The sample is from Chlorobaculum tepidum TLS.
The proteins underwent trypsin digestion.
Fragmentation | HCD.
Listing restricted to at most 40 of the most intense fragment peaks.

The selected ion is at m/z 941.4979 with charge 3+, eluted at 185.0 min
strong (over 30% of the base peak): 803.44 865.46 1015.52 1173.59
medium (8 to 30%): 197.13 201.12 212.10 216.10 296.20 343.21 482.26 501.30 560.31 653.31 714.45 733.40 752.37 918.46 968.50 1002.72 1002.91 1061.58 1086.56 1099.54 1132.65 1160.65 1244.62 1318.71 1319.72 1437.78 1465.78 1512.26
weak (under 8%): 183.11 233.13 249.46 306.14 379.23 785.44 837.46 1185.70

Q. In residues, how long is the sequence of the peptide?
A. 27 residues in total.

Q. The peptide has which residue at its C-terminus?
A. That is arginine (R).

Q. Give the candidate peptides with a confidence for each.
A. {"FRSFDVLPVVTGFIASAPDGSVTNLGR": 0.99}

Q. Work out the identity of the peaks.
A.
183.11,internal-VT-H2O
197.13,internal-PV
201.12,internal-VT
216.10,internal-TN
296.20,internal-PVV
306.14,internal-TGF
560.31,y5
653.31,b5
733.40,b13++
752.37,b6
803.44,y8
837.46,a7
865.46,b7
918.46,y9
1015.52,y10
1061.58,b9
1086.56,y11
1132.65,a10
1160.65,b10
1173.59,y12
1244.62,y13
1318.71,b12
1319.72,b12 iso1
1437.78,a13
1465.78,b13

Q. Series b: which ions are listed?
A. b5, b6, b7, b9, b10, b12 and b13.